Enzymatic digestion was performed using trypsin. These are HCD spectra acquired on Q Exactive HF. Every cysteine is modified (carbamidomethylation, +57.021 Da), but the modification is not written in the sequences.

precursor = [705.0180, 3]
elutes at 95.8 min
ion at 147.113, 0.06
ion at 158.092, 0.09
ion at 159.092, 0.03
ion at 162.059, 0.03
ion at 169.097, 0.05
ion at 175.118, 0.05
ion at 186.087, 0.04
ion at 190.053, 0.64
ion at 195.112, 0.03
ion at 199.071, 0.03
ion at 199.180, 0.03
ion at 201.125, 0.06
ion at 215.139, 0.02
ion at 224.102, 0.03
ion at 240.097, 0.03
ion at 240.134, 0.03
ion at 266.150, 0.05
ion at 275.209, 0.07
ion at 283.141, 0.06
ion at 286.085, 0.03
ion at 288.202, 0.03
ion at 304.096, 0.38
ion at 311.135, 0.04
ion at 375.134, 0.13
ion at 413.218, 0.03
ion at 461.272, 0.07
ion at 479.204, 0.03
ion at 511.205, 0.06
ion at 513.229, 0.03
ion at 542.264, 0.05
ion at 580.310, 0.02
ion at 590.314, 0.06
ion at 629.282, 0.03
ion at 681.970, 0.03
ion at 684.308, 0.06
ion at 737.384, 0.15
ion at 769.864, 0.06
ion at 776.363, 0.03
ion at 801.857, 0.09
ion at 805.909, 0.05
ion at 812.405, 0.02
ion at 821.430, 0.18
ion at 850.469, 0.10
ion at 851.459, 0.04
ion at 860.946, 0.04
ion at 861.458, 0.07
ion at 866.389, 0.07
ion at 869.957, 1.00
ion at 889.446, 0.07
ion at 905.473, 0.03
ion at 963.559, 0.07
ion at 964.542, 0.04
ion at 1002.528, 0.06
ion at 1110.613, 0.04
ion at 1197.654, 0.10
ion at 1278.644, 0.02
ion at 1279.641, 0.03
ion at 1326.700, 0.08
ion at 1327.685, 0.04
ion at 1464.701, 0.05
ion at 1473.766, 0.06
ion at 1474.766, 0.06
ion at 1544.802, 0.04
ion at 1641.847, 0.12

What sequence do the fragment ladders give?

Given a precursor m/z of 705.0180 and a charge of 3+, the neutral mass equals 2112.032 Da.

Series: y; read from: C-terminus; start: water plus a proton (19.018):
y1 147.113: +128.095 = K
y2 275.209: +128.096 = K
y ion 461.272: +186.063 = a gap that may be W, or A + D, or E + G (this step gives no order)
y ion 590.314: +129.042 = E
y ion 737.384: +147.070 = F
y ion 850.469: +113.085 = L/I
y ion 963.559: +113.090 = L/I
y ion 1110.613: +147.054 = F
y ion 1197.654: +87.041 = S
y ion 1326.700: +129.046 = E
y ion 1473.766: +147.066 = F
y ion 1544.802: +71.036 = A
y ion 1641.847: +97.045 = P
From the final y ion to the whole peptide (MH+): 471.19 = residues left unassigned

b ladder, starting at 1.007 for a proton, read from the N-terminus:
b1 190.053: +189.046 = M(+15.99) with the terminal +42.01
b2 304.096: +114.043 = N
b3 375.134: +71.038 = A

Between the cleavages of b 375.134 and y 1641.847, by the precursor mass: 97.07 = P

That gives (+42.01)-M(+15.99)NAPPAFESFLLFE<gap 186.063>KK; these steps do not settle the rest. L is written for L/I.

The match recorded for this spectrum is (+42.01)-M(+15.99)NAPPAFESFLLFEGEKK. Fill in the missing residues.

186.063: GE, 186.064 by calculation
Its calculated mass is 2112.024 Da, and the precursor gives 2112.032.

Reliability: 0.99
Peak identities:
ion	m/z
y1	147.113
internal NA-CO	158.092
a1	162.059
internal AP	169.097
internal NA	186.087
b1	190.053
internal PP	195.112
b2-CH4SO	240.097
internal APP	266.150
y2	275.209
internal NAP	283.141
b2-H2O	286.085
b2	304.096
b3-CH4SO	311.135
b3	375.134
internal PPAF	413.218
y4	461.272
internal PPAFE	542.264
y15(3+)	580.310
y5	590.314
y6	737.384
y14(2+)	821.430
y7	850.469
y15-H2O(2+)	860.946
y15(2+)	869.957
y16(2+)	905.473
y8	963.559
y9	1110.613
y10	1197.654
y11	1326.700
y12	1473.766
y12 iso1	1474.766
y13	1544.802
y14	1641.847